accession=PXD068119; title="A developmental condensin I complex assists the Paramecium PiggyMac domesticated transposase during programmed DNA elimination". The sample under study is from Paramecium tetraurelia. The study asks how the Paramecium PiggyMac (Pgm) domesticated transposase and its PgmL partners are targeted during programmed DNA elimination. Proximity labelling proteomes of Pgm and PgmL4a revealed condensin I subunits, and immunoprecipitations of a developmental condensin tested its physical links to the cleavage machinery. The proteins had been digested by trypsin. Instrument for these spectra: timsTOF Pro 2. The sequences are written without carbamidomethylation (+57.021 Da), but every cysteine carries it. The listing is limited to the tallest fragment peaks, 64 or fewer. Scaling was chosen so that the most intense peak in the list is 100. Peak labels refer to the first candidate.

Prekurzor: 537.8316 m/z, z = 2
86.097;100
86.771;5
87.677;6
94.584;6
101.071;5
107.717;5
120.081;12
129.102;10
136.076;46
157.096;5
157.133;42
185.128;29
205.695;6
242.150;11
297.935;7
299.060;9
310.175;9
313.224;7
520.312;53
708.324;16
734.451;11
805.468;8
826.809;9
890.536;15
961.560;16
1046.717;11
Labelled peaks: y2+ +YK (310.175), y4+ +PI (520.312), y6+ +TI (734.451), y8+ +GV (890.536), y9+ +A (961.560), b2+ +IA (185.128), b3+ +G (242.150), y1-H2O+ (129.102), a2+ (157.133), internal GV (157.096), Imm-L/I (86.097), Imm-Y (136.076)
Hits:
#1 IAGVTIPIYK (0.99)
Modified residues: none; Elemental formula: C52H87N11O13; Calculated mass: 1073.6485 Da; Intensity explained: 76%; Bonds covered: 6 of 9; From protein: Inosine/uridine-preferring nucleoside hydrolase domain-containing protein (GSPATT00004888001, A0BIZ8); Position in protein: 407-416; Taxon: Paramecium tetraurelia; Neutral mass: 1073.649 Da